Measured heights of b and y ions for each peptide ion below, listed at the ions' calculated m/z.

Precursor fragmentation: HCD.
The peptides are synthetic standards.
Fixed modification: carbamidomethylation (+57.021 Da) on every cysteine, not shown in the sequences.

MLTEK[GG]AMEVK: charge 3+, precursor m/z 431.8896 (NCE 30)
147.113  67 y1
245.132  43 b2
246.181  84 y2
346.180  9 b3
375.224  30 y3
410.223  13 y6++
474.745  7 y7++
506.264  67 y4
525.268  32 y8++
577.301  100 y5
581.810  11 y9++
788.397  4 b6
819.439  44 y6
948.482  23 y7
1049.530  11 y8

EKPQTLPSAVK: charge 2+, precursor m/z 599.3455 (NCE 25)
147.113  5 y1
246.181  2 y2
258.145  4 b2
470.777  100 y9++
501.303  10 y5
534.824  8 y10++
614.387  4 y6
697.388  2 b6
715.435  8 y7
794.441  1 b7
843.493  3 y8
940.546  59 y9
952.510  2 b9
1051.578  3 b10

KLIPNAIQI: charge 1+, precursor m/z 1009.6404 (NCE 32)
242.186  5 b2
260.160  13 y2
355.270  30 b3
566.366  8 b5
637.403  44 b6
655.377  100 y6
750.487  42 b7
768.461  11 y7
878.546  21 b8

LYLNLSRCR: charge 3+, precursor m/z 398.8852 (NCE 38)
175.119  23 y1
246.129  2 y3++
277.155  20 b2
289.645  5 y4++
335.150  15 y2
346.187  11 y5++
403.208  32 y6++
459.751  100 y7++
541.282  54 y8++
578.283  6 y4
691.367  3 y5
805.410  5 y6

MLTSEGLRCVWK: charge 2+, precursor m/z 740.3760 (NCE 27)
147.113  45 y1
245.132  47 b2
333.192  75 y2
346.180  18 b3
432.261  6 y3
433.212  3 b4
459.753  3 y7++
524.749  13 b9++
562.254  7 b5
567.790  20 y9++
574.284  7 b10++
592.291  7 y4
618.314  98 y10++
619.276  3 b6
667.323  18 b11++
674.856  39 y11++
732.360  15 b7
748.392  17 y5
861.476  6 y6
888.461  12 b8
918.498  45 y7
1047.540  20 y8
1048.491  20 b9
1134.572  37 y9
1147.560  100 b10
1235.620  67 y10
1333.639  54 b11
1348.704  5 y11